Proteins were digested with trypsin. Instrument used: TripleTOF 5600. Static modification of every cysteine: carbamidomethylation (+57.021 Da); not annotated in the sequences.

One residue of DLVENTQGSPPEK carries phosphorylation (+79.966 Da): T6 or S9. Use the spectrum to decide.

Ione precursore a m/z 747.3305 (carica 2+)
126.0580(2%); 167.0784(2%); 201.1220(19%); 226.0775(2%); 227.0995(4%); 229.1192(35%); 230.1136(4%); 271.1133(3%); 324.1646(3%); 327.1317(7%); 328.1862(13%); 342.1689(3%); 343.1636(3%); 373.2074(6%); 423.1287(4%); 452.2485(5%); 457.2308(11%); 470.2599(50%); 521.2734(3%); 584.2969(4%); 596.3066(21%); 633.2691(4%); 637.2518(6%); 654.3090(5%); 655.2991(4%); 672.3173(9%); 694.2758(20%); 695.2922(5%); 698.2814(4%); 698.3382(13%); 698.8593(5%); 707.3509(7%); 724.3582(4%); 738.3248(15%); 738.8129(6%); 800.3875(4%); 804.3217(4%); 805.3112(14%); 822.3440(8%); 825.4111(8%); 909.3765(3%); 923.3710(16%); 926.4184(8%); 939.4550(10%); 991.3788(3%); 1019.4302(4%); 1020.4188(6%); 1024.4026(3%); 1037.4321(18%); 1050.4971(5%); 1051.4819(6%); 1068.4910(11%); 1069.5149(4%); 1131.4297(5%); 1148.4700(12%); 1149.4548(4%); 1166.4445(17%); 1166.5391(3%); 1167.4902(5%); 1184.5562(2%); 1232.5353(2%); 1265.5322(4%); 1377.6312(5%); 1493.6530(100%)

DLVENTQGS(ph)PPEK, modified at S9. A fit to b6 at 672.3173, y6 at 694.2758 and y7 at 822.3440 is obtained with S9 and not with T6.

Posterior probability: 99%
Annotated peaks: {"a2": 201.12, "b2": 229.12, "internal TQ": 230.11, "b3": 328.19, "y3": 373.21, "y4-18": 452.25, "b4": 457.23, "y4": 470.26, "y11-98^2": 584.30, "y6-98": 596.31, "y11^2": 633.27, "y5": 637.25, "b6-18": 654.31, "b6-17": 655.30, "b6": 672.32, "y6": 694.28, "parent-98^2": 698.34, "y7-98": 724.36, "parent-18^2": 738.32, "parent-17^2": 738.81, "b7": 800.39, "y7-18": 804.32, "y7-17": 805.31, "y7": 822.34, "y8-98": 825.41, "y8": 923.37, "b9-98": 926.42, "y9-98": 939.46, "y9-18": 1019.43, "y9-17": 1020.42, "b9": 1024.40, "y9": 1037.43, "y10-98": 1068.49, "y10-18": 1148.47, "y10-17": 1149.45, "y11": 1265.53, "parent": 1493.65}